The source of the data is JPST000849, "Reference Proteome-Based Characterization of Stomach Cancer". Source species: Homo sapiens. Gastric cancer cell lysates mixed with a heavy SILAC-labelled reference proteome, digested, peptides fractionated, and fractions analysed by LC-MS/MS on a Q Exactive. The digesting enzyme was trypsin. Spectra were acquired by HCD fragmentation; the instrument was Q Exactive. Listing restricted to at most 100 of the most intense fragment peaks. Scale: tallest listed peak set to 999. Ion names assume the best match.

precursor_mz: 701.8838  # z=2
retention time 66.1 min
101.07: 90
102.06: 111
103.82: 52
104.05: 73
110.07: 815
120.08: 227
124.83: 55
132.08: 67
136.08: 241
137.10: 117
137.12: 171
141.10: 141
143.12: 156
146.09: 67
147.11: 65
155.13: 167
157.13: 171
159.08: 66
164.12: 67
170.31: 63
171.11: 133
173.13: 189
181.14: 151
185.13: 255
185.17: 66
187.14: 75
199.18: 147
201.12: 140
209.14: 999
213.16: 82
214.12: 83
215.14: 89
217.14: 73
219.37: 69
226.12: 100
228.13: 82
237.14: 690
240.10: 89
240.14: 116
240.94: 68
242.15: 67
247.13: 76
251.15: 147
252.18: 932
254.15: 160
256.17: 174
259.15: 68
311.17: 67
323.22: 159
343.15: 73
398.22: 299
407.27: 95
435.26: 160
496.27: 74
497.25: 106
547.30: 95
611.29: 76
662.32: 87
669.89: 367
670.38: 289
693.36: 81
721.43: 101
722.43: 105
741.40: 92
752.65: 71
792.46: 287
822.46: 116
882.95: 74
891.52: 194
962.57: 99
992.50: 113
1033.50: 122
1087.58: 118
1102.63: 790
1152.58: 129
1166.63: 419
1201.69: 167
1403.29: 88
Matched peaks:
* 104.05 = immonium M
* 110.07 = immonium H
* 181.14 = y1
* 209.14 = a2
* 228.13 = internal VAG
* 237.14 = b2
* 242.15 = internal AVA
* 252.18 = y2
* 547.30 = b6-CH4SO
* 611.29 = b6
* 693.36 = parent-NH3^2
* 721.43 = y7
* 792.46 = y8
* 891.52 = y9
* 962.57 = y10
* 1087.58 = b12-CH4SO
* 1102.63 = y12-CH4SO
* 1166.63 = y12
Putative IDs: {"HVGM(+15.99)AVAGLLADAR(+6.02)": "99%"}
Chemical formula: C53[13C]6H101N19O18S
Precursor mass error: +2.6 ppm
Matched intensity: 45%
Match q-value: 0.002
From protein: Proteasome subunit alpha type-3 (PSMA3, P25788)
Location: 73-86
Organism: Homo sapiens
Measured neutral mass: 1401.753 Da
Residues whose order the peaks leave open: H1-V2, G3-M4, G8-D12